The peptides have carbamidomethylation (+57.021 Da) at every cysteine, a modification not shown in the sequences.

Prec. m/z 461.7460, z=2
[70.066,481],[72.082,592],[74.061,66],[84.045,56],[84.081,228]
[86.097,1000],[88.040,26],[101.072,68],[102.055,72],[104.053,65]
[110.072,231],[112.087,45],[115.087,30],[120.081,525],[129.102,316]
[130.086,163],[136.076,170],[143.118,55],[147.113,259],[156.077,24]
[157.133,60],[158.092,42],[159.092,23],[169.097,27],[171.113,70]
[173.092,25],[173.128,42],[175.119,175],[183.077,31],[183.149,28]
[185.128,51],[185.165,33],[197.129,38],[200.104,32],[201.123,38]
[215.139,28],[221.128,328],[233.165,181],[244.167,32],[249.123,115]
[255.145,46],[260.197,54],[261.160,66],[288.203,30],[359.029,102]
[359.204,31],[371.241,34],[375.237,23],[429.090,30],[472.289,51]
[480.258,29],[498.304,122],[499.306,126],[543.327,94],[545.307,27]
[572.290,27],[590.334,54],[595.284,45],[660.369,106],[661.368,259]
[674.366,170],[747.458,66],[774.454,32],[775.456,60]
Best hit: TFMALSPR
How sure: very strong, 99%
Modifications: none | Error: +3.5 ppm | Backbone bonds with an ion: 5 of 7 | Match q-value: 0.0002 | Source protein: Spermine/spermidine synthase family protein (MXAN_5122, Q1D247)
Labelled peaks:
* 70.066 = P immonium
* 74.061 = a1
* 86.097 = L/I immonium
* 104.053 = M immonium
* 112.087 = R-NH3 immonium
* 120.081 = F immonium
* 157.133 = int. AL-CO
* 158.092 = y1-NH3
* 173.128 = int. LS-CO
* 175.119 = y1
* 185.128 = int. AL
* 201.123 = int. LS
* 221.128 = a2
* 249.123 = b2
* 255.145 = y2-NH3
* 359.204 = y3
* 472.289 = y4
* 543.327 = y5
* 674.366 = y6

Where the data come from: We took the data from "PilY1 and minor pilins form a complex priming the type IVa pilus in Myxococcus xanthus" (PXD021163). Taxon: Myxococcus xanthus DK 1622. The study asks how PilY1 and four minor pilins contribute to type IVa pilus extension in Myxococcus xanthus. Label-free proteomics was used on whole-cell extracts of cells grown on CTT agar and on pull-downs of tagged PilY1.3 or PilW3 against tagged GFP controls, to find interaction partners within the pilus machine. The protein sample was treated with trypsin for digestion. The measurements were made on Q Exactive.